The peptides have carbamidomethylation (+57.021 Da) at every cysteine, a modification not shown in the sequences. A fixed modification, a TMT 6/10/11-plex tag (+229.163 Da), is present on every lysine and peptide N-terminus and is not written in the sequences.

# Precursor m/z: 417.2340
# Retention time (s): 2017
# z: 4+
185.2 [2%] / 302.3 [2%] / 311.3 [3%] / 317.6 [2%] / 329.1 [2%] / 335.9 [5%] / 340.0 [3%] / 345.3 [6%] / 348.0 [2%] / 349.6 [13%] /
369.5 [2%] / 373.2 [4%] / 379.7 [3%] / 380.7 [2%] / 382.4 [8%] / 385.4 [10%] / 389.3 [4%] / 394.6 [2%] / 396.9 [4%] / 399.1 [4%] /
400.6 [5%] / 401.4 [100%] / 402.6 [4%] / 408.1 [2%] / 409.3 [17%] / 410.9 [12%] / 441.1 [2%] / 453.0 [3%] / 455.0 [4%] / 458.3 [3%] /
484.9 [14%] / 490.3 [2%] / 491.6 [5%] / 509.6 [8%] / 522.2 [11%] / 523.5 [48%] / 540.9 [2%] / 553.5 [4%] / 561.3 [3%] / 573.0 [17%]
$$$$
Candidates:
#1 M(ox)LAHPLHVISM(ox)R (confident)
Formula: C70[13C]4H125N20[15N]O18S2; Calculated monoisotopic mass: 1664.9057 Da; Precursor error: +0.7 ppm; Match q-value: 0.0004; From protein: Mitochondrial carrier homolog 1 (MTCH1, Q9NZJ7); Observed mass: 1664.907 Da; Order taken from the database: M1-L2, P5-L6, S10-R12
Fragment matches: 349.6 -> b7+++ or b4++ | 379.7 -> y6++ | 382.4 -> b8+++ | 409.3 -> y3 | 484.9 -> y8++ | 490.3 -> b2 | 522.2 -> y4 | 523.5 -> b7++ | 553.5 -> y9++ | 561.3 -> b3 | 573.0 -> b8++

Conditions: Taxonomy: Homo sapiens. Protein cleavage by trypsin. Fragmentation: CID; instrument: Orbitrap Fusion. MS2 resolution: low (0.5 m/z tolerance).